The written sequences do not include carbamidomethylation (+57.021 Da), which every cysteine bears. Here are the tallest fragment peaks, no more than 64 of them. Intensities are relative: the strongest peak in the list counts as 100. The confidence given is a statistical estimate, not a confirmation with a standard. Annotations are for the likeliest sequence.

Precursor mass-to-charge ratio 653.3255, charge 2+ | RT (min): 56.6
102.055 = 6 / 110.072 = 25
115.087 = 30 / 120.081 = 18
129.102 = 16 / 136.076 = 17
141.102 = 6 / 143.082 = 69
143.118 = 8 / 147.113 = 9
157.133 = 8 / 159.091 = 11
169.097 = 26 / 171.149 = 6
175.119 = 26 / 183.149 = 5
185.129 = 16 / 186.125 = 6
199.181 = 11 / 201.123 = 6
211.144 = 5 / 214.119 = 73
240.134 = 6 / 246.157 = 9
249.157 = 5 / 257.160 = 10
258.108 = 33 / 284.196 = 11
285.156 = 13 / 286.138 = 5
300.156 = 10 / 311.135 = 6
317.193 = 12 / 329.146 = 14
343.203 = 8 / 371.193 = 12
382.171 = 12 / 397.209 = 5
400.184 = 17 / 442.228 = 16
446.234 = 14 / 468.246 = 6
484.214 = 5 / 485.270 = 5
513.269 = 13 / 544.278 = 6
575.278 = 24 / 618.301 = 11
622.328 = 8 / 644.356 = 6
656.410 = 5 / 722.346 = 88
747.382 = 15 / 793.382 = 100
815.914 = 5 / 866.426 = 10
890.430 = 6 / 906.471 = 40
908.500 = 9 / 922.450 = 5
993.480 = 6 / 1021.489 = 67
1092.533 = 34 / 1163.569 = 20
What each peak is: [(175.12, "y1 +R"), (246.16, "y2 +A"), (317.19, "y3 +A"), (446.23, "y4 +E"), (575.28, "y5 +E"), (722.35, "y6 +F"), (793.38, "y7 +A"), (906.47, "y8 +L"), (1021.49, "y9 +D"), (1092.53, "y10 +A"), (1163.57, "y11 +A"), (143.08, "b2 +AA"), (214.12, "b3 +A"), (285.16, "b4 +A"), (400.18, "b5 +D"), (513.27, "b6 +L"), (382.17, "b5-H2O"), (115.09, "a2"), (186.13, "a3"), (257.16, "a4"), (485.27, "a6"), (157.13, "int LA-CO"), (185.13, "int LA"), (258.11, "int AAD"), (300.16, "int ADL"), (329.15, "int AAAD"), (371.19, "int AADL"), (102.06, "E immonium"), (120.08, "F immonium")]
Assignment: AAAADLAFEEAAR
How sure: 99%
Molecular formula: C56H88N16O20
Calculated monoisotopic mass: 1304.6361 Da
Error: +0.3 ppm
Matched intensity: 72%
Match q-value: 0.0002
Source protein: UvrABC system protein B (uvrB, A0A3G8M4Z2)
Position in protein: 784-796
Residues the ladder does not order: none

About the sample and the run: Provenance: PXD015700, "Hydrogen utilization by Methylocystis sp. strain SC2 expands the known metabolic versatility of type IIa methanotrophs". The specimen is from Methylocystis hydrogenophila. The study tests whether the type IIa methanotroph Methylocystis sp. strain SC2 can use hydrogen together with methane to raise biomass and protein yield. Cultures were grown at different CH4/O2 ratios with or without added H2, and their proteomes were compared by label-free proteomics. Recorded for this sample: strain: SC2; material: cells. enzyme=trypsin. Mass spectrometer: Q Exactive.